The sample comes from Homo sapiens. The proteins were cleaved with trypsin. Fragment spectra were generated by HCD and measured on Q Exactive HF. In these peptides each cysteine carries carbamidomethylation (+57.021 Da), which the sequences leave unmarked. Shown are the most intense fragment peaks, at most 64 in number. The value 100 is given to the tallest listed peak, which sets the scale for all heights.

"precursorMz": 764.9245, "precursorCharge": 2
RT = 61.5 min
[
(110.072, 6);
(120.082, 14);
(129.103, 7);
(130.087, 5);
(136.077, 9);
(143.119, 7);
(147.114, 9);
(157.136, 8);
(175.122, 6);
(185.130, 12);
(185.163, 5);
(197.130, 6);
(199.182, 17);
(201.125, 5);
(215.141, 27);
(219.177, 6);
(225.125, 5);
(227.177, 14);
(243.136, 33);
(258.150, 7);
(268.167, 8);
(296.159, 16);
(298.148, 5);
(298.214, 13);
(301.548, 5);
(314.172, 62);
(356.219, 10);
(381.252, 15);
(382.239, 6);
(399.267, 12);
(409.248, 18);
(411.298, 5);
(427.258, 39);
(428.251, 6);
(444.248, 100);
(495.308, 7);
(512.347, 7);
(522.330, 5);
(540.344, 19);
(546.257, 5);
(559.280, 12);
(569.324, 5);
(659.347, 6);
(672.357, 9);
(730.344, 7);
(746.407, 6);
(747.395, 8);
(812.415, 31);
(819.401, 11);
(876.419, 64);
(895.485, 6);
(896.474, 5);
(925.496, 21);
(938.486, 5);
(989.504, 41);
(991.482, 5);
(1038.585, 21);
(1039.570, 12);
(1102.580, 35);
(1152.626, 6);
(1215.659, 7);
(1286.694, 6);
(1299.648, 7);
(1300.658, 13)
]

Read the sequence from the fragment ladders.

Precursor (2+) at m/z 764.9245: neutral mass 1527.834 Da.

y ladder, read from the C-terminal end, beginning with water plus a proton (19.018):
y1 147.114: +128.096 = K
y? 444.248: +297.134 = a gap, not read here
y? 559.280: +115.032 = D
y? 672.357: +113.077 = L/I
y? 819.401: +147.044 = M(+15.99)
y? 876.419: +57.018 = G
y? 989.504: +113.085 = L/I
y? 1102.580: +113.076 = L/I
y? 1215.659: +113.079 = L/I
y? 1286.694: +71.035 = A
Last y ion to MH+: 242.15 = a gap that fits K + N (order open)

Reading the b ions from the N-terminus, with a proton (1.007) as the start:
b2 243.136: +242.129 = a gap that fits E + L/I, or K + N (order open)
b3 314.172: +71.036 = A
b4 427.258: +113.086 = L/I
b5 540.344: +113.086 = L/I

From these steps alone: [242.129]ALLLGM(ox)LD[297.134]K. Any L could be I.

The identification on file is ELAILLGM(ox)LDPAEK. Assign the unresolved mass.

EL accounts for the 242.129 gap (calc. 242.127).
PAE accounts for the 297.134 gap (calc. 297.132).
Its calculated mass is 1527.822 Da, and the precursor gives 1527.834.

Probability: 99%
Fragment annotation:
y1-H2O: 129.103
y1-NH3: 130.087
y1: 147.114
internal-LA-CO: 157.136
internal-LA: 185.130
internal-IL-CO: 199.182
a2: 215.141
b2-H2O: 225.125
internal-IL: 227.177
b2: 243.136
y2-H2O: 258.150
b3-H2O: 296.159
internal-LAI: 298.214
b3: 314.172
b4-H2O: 409.248
internal-LAIL: 411.298
b4: 427.258
y4: 444.248
a5: 512.347
b5-H2O: 522.330
b5: 540.344
y5: 559.280
y6: 672.357
y8-CH4SO: 812.415
y7: 819.401
y8: 876.419
y9: 989.504
y10-CH4SO: 1038.585
y10: 1102.580
y11: 1215.659
y12: 1286.694